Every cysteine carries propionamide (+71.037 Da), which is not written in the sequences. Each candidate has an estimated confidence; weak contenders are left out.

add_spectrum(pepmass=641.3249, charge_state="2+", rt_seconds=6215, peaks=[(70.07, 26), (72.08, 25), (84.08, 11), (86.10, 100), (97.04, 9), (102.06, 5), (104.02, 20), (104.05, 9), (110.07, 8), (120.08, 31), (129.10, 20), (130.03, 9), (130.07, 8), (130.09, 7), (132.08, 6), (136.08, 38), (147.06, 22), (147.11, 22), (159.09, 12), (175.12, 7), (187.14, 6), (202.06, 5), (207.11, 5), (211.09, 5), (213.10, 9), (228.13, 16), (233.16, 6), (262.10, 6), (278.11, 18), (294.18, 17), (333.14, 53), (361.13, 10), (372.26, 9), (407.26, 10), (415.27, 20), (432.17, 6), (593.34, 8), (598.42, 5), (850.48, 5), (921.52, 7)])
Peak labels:
y(1) 147.11
y(2) 294.18
y(3) 407.26
y(4) 593.34
y(7) 850.48
y(8) 921.52
b(2) 361.13
b(3) 432.17
y(1)-H2O 129.10
y(1)-NH3 130.09
a(1) 147.06
a(2) 333.14
immonium K-NH3 84.08
immonium L/I 86.10
immonium F 120.08
immonium W 159.09
Call: CWAGSLWLFK, very high
Calculated monoisotopic mass: 1280.6376 Da
Protein: Methylosome protein WDR77 (WDR77, Q9BQA1)
Protein positions: 53-62
Observed mass: 1280.635 Da

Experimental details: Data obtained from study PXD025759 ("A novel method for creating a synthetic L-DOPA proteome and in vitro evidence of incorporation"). Sampled organism(s): Homo sapiens. Sample conditions: strain: SH-SY5Y; material: cell lysate tryptic digest (pooled, untreated cells); treatment: none (unconverted control digest); dose: none. Digested with trypsin. Measurements were performed with Q Exactive as the instrument.